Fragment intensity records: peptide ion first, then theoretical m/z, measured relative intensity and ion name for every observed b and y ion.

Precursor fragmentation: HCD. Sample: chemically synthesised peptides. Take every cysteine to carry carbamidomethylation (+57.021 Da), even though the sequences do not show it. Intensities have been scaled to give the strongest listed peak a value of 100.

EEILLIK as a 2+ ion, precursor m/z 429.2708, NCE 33
147.113 : 91 = y1
243.686 : 1 = y4^2+
259.092 : 13 = b2
260.197 : 100 = y2
300.228 : 1 = y5^2+
372.177 : 5 = b3
373.281 : 82 = y3
485.261 : 2 = b4
486.365 : 62 = y4
599.449 : 38 = y5
728.492 : 4 = y6

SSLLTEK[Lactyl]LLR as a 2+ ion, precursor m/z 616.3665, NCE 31
175.071 : 15 = b2
175.119 : 24 = y1
288.155 : 34 = b3
288.203 : 14 = y2
365.727 : 1 = y5^2+
401.239 : 4 = b4
401.287 : 11 = y3
416.250 : 5 = y6^2+
472.792 : 3 = y7^2+
502.287 : 2 = b5
529.311 : 1 = b9^2+
529.334 : 1 = y8^2+
572.850 : 1 = y9^2+
601.403 : 17 = y4
631.330 : 1 = b6
730.446 : 28 = y5
831.493 : 100 = y6
944.530 : 1 = b8
944.578 : 52 = y7
1057.662 : 9 = y8
1144.694 : 1 = y9

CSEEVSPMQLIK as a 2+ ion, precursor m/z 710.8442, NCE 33
147.113 : 100 = y1
248.070 : 70 = b2
260.197 : 19 = y2
377.113 : 60 = b3
501.340 : 18 = y4
506.155 : 51 = b4
729.433 : 52 = y6
816.465 : 66 = y7
915.533 : 25 = y8
1044.576 : 22 = y9
1173.618 : 27 = y10

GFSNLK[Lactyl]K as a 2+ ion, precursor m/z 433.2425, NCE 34
147.113 : 25 = y1
205.097 : 33 = b2
292.129 : 4 = b3
347.229 : 86 = y2
460.313 : 33 = y3
519.256 : 1 = b5
574.356 : 24 = y4
661.388 : 100 = y5

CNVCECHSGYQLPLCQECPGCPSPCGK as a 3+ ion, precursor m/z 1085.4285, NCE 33
147.113 : 7 = y1
204.134 : 10 = y2
275.081 : 23 = b2
364.165 : 11 = y3
374.149 : 16 = b3
461.218 : 78 = y4
480.207 : 5 = y9^2+
548.250 : 11 = y5
560.223 : 4 = y10^2+
645.302 : 78 = y6
663.223 : 4 = b5
698.247 : 8 = b11^2+
805.333 : 11 = y7
823.253 : 4 = b6
862.355 : 10 = y8
873.857 : 12 = y15^2+
959.407 : 100 = y9
960.312 : 8 = b7
1047.344 : 11 = b8
1104.366 : 3 = b9
1119.438 : 25 = y10
1248.481 : 17 = y11
1267.429 : 18 = b10
1395.487 : 28 = b11
1508.572 : 31 = b12
1536.570 : 9 = y13
1718.708 : 4 = b14
1746.707 : 11 = y15

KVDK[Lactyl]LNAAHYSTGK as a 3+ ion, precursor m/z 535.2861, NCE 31
147.113 : 72 = y1
204.134 : 9 = y2
228.171 : 11 = b2
272.160 : 12 = b4^2+
305.182 : 16 = y3
343.198 : 100 = b3
346.672 : 12 = y6^2+
382.190 : 8 = y7^2+
385.724 : 5 = b6^2+
392.214 : 17 = y4
417.709 : 3 = y8^2+
421.243 : 14 = b7^2+
474.730 : 5 = y9^2+
525.291 : 9 = b9^2+
531.272 : 2 = y10^2+
543.314 : 8 = b4
555.277 : 38 = y5
631.330 : 12 = y11^2+
650.338 : 8 = b11^2+
656.398 : 3 = b5
688.844 : 13 = y12^2+
692.336 : 32 = y6
700.862 : 1 = b12^2+
738.378 : 29 = y13^2+
763.373 : 16 = y7
770.441 : 10 = b6
834.410 : 15 = y8
841.478 : 12 = b7
912.515 : 16 = b8
948.453 : 19 = y9

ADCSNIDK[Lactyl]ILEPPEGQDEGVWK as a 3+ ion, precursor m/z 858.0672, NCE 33
147.113 : 27 = y1
333.192 : 29 = y2
572.767 : 25 = y10^2+
621.293 : 100 = y11^2+
918.432 : 11 = y8
1144.527 : 22 = y10
1241.580 : 70 = y11

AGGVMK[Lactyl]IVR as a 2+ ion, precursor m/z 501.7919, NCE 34
129.066 : 9 = b2
175.119 : 27 = y1
186.087 : 18 = b3
274.187 : 13 = y2
285.156 : 7 = b4
294.197 : 1 = y4^2+
359.718 : 12 = y5^2+
387.271 : 25 = y3
409.252 : 2 = y6^2+
587.388 : 41 = y4
616.312 : 1 = b6
718.428 : 100 = y5
817.496 : 10 = y6
874.518 : 16 = y7
931.539 : 17 = y8

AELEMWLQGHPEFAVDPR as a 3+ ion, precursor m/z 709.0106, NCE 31
175.119 : 11 = y1
201.087 : 20 = b2
272.172 : 100 = y2
314.171 : 8 = b3
417.211 : 1 = y7^2+
443.214 : 4 = b4
486.267 : 2 = y4
534.267 : 2 = y9^2+
557.304 : 1 = y5
562.778 : 2 = y10^2+
626.807 : 1 = y11^2+
683.349 : 2 = y12^2+
760.333 : 1 = b6
776.389 : 1 = y13^2+
841.909 : 4 = y14^2+
930.468 : 5 = y8
962.972 : 3 = y16^2+
1124.548 : 4 = y10
1365.691 : 1 = y12

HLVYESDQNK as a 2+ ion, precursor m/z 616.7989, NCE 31
147.113 : 45 = y1
251.150 : 100 = b2
261.156 : 16 = y2
321.666 : 1 = b5^2+
350.219 : 13 = b3
365.182 : 1 = b6^2+
389.214 : 16 = y3
513.282 : 11 = b4
543.746 : 2 = b9^2+
591.273 : 18 = y5
642.325 : 7 = b5
720.316 : 5 = y6
729.357 : 12 = b6
844.384 : 2 = b7
883.379 : 13 = y7
972.442 : 2 = b8
982.448 : 22 = y8
1086.485 : 5 = b9
1095.532 : 8 = y9

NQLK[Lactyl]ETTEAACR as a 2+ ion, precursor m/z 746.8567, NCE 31
175.119 : 10 = y1
243.109 : 100 = b2
356.193 : 48 = b3
556.309 : 9 = b4
579.786 : 1 = b10^2+
659.801 : 1 = b11^2+
685.352 : 2 = b5
786.399 : 1 = b6
887.447 : 1 = b7
1016.490 : 1 = b8
1087.527 : 1 = b9
1250.604 : 1 = y10
1318.594 : 2 = b11

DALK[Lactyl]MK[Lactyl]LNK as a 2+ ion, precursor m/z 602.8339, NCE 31
147.113 : 60 = y1
187.071 : 59 = b2
261.156 : 67 = y2
300.155 : 23 = b3
374.240 : 51 = y3
453.260 : 31 = y6^2+
500.271 : 15 = b4
509.802 : 25 = y7^2+
545.320 : 7 = y8^2+
574.356 : 33 = y4
631.312 : 1 = b5
705.396 : 100 = y5
905.512 : 68 = y6
1018.597 : 16 = y7